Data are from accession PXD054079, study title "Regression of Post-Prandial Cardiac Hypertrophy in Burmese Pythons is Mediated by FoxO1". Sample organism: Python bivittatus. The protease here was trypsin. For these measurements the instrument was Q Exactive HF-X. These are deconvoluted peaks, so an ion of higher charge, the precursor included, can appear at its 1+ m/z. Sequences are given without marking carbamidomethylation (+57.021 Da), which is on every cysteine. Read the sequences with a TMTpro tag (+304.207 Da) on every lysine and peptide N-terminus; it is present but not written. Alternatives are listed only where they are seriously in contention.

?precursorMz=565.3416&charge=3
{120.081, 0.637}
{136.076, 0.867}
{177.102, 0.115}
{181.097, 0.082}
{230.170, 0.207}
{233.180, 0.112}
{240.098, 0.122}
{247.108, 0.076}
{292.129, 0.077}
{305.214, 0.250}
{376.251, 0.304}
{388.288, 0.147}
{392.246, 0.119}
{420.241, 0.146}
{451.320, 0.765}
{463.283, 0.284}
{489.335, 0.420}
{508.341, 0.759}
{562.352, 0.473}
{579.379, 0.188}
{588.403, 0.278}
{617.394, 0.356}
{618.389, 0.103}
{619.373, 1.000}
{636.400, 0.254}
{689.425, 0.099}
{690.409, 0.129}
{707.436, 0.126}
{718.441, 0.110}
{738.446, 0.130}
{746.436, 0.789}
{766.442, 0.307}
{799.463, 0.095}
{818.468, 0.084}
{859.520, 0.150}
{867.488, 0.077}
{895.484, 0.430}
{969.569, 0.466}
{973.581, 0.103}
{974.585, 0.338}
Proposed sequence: ALQELQQQK - very high
PTMs: only the fixed ones | Monoisotopic mass: 1693.0020 Da | Error: +0.6 ppm | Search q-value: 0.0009 | Organism: Python bivittatus | Observed mass: 1693.003 Da
Explained peaks: y1 = 451.320 | y2 = 579.379 | y3 = 707.436 | b1 = 376.251 | b2 = 489.335 | b3 = 617.394 | b4 = 746.436 | b5 = 859.520 | y2-NH3 = 562.352 | y3-H2O = 689.425 | y3-NH3 = 690.409 | y4-NH3 = 818.468 | b6-H2O = 969.569 | a4 = 718.441 | whole tag = 305.214